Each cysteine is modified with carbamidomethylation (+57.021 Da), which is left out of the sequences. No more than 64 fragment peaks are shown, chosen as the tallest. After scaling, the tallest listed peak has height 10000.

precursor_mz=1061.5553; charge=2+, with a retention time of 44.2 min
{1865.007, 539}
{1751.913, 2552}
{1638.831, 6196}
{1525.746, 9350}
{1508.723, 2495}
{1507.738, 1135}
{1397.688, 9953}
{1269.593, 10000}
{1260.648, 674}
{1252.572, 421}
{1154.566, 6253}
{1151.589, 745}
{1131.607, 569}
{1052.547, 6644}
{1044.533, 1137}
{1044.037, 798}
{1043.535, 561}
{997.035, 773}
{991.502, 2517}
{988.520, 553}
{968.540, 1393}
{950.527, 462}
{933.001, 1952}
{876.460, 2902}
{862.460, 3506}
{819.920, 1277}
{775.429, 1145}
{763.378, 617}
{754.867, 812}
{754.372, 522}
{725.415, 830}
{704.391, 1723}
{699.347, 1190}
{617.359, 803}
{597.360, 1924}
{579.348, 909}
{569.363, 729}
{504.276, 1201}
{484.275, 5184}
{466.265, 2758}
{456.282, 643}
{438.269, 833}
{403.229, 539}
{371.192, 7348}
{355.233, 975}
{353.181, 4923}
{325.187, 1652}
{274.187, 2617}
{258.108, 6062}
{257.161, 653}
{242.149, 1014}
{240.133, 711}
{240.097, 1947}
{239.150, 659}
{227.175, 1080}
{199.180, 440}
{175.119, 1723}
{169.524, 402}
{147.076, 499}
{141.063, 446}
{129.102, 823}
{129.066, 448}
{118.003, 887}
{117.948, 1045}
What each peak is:
175.119  y1 +R
274.187  y2 +V
403.229  y3 +E
504.276  y4 +T
617.359  y5 +L
704.391  y6 +S
775.429  y7 +A
862.460  y8 +S
991.502  y9 +E
1154.566  y10 +Y
1269.593  y11 +D
1397.688  y12 +K
699.347  y12++
1525.746  y13 +Q
763.378  y13++
1638.831  y14 +L
819.920  y14++
1751.913  y15 +L
876.460  y15++
1865.007  y16 +I
933.001  y16++
997.035  y17++ +Q
258.108  b2 +EQ
371.192  b3 +I
484.275  b4 +L
597.360  b5 +L
725.415  b6 +Q
968.540  b8 +KD
1131.607  b9 +Y
1260.648  b10 +E
257.161  y2-NH3
1252.572  y11-NH3
1507.738  y13-H2O
1508.723  y13-NH3
754.372  y13-H2O++
754.867  y13-NH3++
988.520  y17-NH3++
240.097  b2-H2O
353.181  b3-H2O
466.265  b4-H2O
579.348  b5-H2O
950.527  b8-H2O
456.282  a4
569.363  a5
1052.547  prec-H2O++
199.180  int(IL-CO)
227.175  int(IL)
242.149  int(QI)
355.233  int(QIL)
Best match: EQILLQKDYESASLTEVR
Estimated probability: 0.99
Mass error: +0.3 ppm | Matched intensity: 91% | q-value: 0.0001 | Organism: Homo sapiens | Precursor neutral mass: 2121.096 Da

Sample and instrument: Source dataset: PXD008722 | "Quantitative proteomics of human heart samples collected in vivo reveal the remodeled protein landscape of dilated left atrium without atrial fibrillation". Sample organism: Homo sapiens. Recorded for this sample: material: right atrium biopsy; clinical group: mitral valve regurgitation; fraction: 4. Digestion protease: trypsin. Mass spectrometer Q Exactive, fragmentation HCD.